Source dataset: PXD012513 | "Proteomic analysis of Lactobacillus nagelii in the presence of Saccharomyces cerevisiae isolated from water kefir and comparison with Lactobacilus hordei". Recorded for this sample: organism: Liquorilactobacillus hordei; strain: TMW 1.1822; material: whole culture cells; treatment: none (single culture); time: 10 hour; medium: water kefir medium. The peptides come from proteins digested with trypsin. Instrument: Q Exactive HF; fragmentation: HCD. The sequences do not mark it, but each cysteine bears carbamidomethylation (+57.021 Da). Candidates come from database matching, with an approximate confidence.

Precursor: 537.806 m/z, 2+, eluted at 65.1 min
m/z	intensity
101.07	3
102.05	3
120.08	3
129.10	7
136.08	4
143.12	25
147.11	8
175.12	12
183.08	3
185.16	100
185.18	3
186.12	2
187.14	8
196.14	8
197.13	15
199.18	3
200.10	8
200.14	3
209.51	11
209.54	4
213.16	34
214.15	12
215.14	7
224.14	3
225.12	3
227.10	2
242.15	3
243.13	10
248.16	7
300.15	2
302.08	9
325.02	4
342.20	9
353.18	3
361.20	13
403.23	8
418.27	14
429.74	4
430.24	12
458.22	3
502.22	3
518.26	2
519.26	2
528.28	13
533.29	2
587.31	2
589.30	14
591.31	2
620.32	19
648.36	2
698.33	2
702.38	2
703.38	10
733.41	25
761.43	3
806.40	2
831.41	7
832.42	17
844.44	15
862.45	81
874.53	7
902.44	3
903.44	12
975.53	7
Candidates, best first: {"VIELSDGLTK": 0.99}
Modified residues: none | Chemical formula: C47H83N11O17 | Monoisotopic mass: 1073.5968 Da | Intensity explained: 58% | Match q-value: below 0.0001 | Residues the ladder does not order: G7-L8
Assignments:
- y_1, 147.11
- y_2, 248.16
- y_4, 418.27
- y_5, 533.29
- y_6, 620.32
- y_7, 733.41
- y_8, 862.45
- y_9, 975.53
- b_2, 213.16
- b_3, 342.20
- y_1-H2O, 129.10
- y_8-H2O, 844.44
- a_2, 185.16
- internal-LT-CO, 187.14
- internal-LT-H2O, 197.13
- internal-LT, 215.14
- internal-IE-H2O, 225.12
- internal-IE, 243.13
- imm(E), 102.05